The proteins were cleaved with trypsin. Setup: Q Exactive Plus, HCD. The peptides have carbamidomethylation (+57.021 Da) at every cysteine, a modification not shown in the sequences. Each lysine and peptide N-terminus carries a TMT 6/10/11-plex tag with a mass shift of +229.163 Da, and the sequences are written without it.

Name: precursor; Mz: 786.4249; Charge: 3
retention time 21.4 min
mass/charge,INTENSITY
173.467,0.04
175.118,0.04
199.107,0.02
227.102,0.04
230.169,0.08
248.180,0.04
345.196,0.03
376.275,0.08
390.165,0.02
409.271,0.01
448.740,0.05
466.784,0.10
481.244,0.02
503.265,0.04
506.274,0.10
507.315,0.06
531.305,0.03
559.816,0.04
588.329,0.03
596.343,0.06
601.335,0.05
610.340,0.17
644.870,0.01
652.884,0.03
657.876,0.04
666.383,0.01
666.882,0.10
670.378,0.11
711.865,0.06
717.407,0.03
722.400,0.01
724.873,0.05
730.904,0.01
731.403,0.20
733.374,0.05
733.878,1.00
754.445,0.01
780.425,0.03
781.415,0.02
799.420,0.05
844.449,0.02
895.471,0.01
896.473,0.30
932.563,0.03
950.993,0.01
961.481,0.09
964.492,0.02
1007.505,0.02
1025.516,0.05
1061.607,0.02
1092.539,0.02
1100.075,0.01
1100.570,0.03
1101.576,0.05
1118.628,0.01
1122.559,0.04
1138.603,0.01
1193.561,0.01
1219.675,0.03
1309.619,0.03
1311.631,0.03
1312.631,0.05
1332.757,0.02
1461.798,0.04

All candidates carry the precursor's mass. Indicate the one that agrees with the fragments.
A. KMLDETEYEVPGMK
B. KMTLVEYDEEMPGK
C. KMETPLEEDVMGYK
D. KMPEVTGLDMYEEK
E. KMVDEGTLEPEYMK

Option E. Matched b and y ion counts: 3 for A, 1 for B, 1 for C, 1 for D and 22 for E.

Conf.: 99%
Peak labels: 376.275 y1+; 507.315 y2+; 670.378 y3+; 799.420 y4+; 896.473 y5+; 448.740 y5++; 1025.516 y6+; 1138.603 y7+; 409.271 b3++; 932.563 b4+; 466.784 b4++; 1061.607 b5+; 531.305 b5++; 1118.628 b6+; 559.816 b6++; 1219.675 b7+; 610.340 b7++; 1332.757 b8+; 666.882 b8++; 1461.798 b9+; 731.403 b9++; 844.449 b11++; 781.415 y4-H2O+; 1007.505 y6-H2O+; 601.335 b7-H2O++; 657.876 b8-H2O++; 722.400 b9-H2O++; 780.425 precursor-H2O+++; 199.107 int. EP-CO; 227.102 int. EP; 390.165 int. PEY; 230.169 intact tag